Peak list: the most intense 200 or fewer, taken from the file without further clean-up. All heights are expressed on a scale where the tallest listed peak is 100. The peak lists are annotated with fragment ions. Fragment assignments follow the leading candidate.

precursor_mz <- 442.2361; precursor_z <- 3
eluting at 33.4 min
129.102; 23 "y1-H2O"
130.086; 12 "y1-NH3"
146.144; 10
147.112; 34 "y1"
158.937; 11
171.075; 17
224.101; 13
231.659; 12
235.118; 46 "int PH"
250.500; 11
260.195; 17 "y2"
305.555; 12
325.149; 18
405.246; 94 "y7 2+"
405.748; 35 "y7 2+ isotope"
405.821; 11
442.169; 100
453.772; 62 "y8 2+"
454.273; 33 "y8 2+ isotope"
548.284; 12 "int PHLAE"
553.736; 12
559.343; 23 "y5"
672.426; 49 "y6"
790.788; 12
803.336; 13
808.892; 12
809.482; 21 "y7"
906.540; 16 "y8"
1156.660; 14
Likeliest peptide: ESAMPHLAEVIK
Confidence: very strong
Modifications: none
Formula: C58H97N15O18S
Mass error: +0.6 ppm
Observed mass: 1323.686 Da
Order not shown by the fragments: E1-M4, A8-V10

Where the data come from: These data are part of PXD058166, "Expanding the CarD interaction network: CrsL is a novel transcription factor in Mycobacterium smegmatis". In terms of species, the sample is from Mycolicibacterium smegmatis. Sample conditions: material: cells; genotype: wild type (untagged); time: stationary phase (24 h); medium: Middlebrook 7H9 with 0.2% glycerol and 0.05% Tween 80; extract: anti-FLAG immunoprecipitation eluate. Protein cleavage by trypsin. Acquired on Orbitrap Fusion Lumos with HCD.